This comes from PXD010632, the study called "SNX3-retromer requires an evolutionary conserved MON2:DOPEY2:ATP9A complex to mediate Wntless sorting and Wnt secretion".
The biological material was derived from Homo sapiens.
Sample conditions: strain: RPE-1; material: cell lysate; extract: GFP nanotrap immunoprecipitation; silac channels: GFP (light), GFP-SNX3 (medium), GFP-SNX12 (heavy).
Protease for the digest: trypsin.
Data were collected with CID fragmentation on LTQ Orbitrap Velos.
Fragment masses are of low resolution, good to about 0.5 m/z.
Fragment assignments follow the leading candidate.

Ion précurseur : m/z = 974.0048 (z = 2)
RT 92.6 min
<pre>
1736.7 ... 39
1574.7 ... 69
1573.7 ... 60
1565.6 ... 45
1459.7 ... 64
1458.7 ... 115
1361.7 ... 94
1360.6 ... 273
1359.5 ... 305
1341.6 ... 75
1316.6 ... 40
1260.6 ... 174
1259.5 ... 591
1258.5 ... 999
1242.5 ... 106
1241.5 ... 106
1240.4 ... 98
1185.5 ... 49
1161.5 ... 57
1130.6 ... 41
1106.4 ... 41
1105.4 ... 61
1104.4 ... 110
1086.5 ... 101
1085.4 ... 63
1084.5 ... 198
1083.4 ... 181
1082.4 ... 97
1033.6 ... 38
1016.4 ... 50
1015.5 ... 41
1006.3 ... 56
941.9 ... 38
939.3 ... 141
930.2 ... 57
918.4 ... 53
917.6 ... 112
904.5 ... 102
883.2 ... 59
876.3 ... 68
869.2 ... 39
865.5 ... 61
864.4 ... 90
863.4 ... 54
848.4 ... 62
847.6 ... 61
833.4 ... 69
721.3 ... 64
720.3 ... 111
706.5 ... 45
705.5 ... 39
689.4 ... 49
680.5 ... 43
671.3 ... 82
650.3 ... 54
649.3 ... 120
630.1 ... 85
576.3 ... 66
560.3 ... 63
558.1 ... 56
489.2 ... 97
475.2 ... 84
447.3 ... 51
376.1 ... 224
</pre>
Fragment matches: 649.3 is y5, 720.3 is y6, 833.4 is y7, 904.5 is y8, 1161.5 is y10, 1258.5 is y11, 630.1 is y11++, 1359.5 is y12, 680.5 is y12++, 1458.7 is y13, 1573.7 is y14, 1736.7 is y15, 917.6 is y16++, 489.2 is b4, 689.4 is b6, 1341.6 is y12-H2O, 671.3 is b6-H2O, 560.3 is a5, 1086.5 is a10, 650.3 is y5 M+1, 721.3 is y6 M+1, 1259.5 is y11 M+1, 1360.6 is y12 M+1, 1459.7 is y13 M+1, 1574.7 is y14 M+1
Hits:
1. LPYDVTPEQALAHEEVK[Label:13C(6)15N(2)] (confidence 0.99)
Modifications: a heavy SILAC label on K17; Calculated monoisotopic mass: 1945.9877 Da; Bonds covered: 11 of 16; Residues the ladder does not order: E8-Q9, H13-K17